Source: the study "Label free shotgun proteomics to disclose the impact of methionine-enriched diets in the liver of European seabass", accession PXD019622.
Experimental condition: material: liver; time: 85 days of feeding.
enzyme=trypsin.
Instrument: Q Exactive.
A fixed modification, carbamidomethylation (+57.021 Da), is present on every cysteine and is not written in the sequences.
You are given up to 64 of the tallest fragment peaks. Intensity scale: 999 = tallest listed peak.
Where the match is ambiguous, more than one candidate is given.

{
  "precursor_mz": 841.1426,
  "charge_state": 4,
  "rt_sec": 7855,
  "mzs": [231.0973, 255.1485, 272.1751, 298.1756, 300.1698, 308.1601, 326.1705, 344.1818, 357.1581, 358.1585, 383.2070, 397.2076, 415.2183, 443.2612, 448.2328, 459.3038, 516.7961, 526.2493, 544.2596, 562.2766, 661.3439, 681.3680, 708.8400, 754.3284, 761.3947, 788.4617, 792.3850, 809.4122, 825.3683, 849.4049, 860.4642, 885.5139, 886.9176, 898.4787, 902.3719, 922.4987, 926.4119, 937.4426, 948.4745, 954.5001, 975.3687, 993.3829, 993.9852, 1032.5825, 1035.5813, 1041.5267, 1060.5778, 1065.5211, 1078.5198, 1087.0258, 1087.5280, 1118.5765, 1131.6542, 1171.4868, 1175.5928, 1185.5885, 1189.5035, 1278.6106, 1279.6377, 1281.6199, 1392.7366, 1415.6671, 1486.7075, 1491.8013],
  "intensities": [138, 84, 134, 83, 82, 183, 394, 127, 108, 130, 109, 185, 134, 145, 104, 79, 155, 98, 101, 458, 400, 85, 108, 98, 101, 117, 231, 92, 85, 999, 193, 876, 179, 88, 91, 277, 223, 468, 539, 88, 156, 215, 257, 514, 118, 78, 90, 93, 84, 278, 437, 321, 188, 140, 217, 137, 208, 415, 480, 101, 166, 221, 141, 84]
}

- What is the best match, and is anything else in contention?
  ETIAESSDCPVWLTASQAHCGIVGMVNCLR (confident, 99%)

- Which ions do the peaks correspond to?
  b2 at 231.0973, internal WL-CO at 272.1751, internal WL at 300.1698, b3-H2O at 326.1705, b3 at 344.1818, internal CPV at 357.1581, internal PVW at 383.2070, b4-H2O at 397.2076, b4 at 415.2183, y3 at 448.2328, b5-H2O at 526.2493, b5 at 544.2596, y4 at 562.2766, y5 at 661.3439, y6 at 792.3850, y7 at 849.4049, y16 2+ at 886.9176, y17 2+ at 937.4426, y8 at 948.4745, b9-H2O at 975.3687, b9 at 993.3829, y18 2+ at 993.9852, y19-NH3 2+ at 1078.5198, y19 2+ at 1087.0258, y19 2+ isotope at 1087.5280, y10 at 1118.5765, b11-H2O at 1171.4868, b11 at 1189.5035, y11 at 1278.6106, y12 at 1415.6671, y13 at 1486.7075

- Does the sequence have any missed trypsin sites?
  Zero.